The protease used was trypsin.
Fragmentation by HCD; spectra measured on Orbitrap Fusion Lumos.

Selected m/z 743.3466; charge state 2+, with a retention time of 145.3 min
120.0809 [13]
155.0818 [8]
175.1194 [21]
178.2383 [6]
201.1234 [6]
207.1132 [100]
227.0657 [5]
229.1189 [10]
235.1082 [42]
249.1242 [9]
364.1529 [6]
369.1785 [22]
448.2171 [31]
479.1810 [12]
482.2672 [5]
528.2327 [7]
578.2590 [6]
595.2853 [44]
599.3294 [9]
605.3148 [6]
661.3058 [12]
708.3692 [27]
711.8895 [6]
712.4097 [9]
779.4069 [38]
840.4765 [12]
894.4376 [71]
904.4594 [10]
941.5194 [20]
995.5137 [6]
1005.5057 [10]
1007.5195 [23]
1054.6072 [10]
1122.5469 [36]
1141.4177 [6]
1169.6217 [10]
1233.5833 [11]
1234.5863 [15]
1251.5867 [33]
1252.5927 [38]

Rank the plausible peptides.
SFEDLDALFGTDR
Estimated confidence: 99%

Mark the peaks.
  175.1194 y_1
  448.2171 y_4
  595.2853 y_5
  708.3692 y_6
  779.4069 y_7
  894.4376 y_8
  1007.5195 y_9
  1122.5469 y_10
  1251.5867 y_11
  235.1082 b_2
  364.1529 b_3
  479.1810 b_4
  578.2590 y_5-17
  1233.5833 y_11-18
  207.1132 a_2
  201.1234 int(DL-28)
  229.1189 int(DL)
  120.0809 immonium F
  1234.5863 y_11-18 13C
  1252.5927 y_11 13C

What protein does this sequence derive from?
TPR_REGION domain-containing protein (rmd-2, Q8MQB5), residues 155 to 167.